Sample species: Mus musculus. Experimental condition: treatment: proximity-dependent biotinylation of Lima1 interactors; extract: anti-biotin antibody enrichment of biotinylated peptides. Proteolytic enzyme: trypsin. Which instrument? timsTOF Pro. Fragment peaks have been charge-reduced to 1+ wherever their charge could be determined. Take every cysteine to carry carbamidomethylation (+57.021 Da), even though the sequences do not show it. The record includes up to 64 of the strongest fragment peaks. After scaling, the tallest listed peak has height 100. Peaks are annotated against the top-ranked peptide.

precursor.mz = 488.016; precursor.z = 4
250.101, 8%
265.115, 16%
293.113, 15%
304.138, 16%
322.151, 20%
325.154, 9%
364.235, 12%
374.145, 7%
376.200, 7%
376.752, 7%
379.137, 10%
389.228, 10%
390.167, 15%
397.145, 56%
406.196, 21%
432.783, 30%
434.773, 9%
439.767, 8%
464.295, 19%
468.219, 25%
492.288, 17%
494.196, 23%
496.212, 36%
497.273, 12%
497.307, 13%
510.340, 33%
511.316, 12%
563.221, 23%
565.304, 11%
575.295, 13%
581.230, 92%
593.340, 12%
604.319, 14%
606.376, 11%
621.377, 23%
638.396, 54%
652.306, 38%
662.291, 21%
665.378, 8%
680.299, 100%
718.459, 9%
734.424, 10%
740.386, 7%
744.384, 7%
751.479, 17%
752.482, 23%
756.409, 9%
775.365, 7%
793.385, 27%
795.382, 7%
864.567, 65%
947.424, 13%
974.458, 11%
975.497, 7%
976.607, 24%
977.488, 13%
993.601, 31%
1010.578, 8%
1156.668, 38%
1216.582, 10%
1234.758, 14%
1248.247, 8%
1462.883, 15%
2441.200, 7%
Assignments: {"y4": 510.340, "y5 +Q": 638.396, "y6 +L": 751.479, "y7 +L": 864.567, "y7^2+": 432.783, "y8 +E": 993.601, "y8^2+": 497.307, "y9 +Y": 1156.668, "b3 +SPH": 322.151, "b6 +SGD": 581.230, "b7 +V": 680.299, "b8 +L": 793.385, "y5-NH3": 621.377, "b3-H2O": 304.138, "b6-H2O": 563.221, "b7-H2O": 662.291, "b8-H2O": 775.365, "a7": 652.306, "internal YE-CO": 265.115, "internal YE": 293.113, "internal HIL": 364.235, "internal HSGD": 397.145, "internal LYE": 406.196, "internal LLQH": 492.288, "internal PHSGD": 494.196}
Peptide: SPHSGDVLYELLQHILK, probability 99%
PTMs: none | Chemical formula: C89H141N23O26 | Monoisotopic mass: 1948.0418 Da | Cleavages seen: 9 of 16 | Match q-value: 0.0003 | From protein: Transcription factor ETV6 (Etv6, P97360) | Species: Mus musculus | Order taken from the database: S1-H3, S4-D6, H14-K17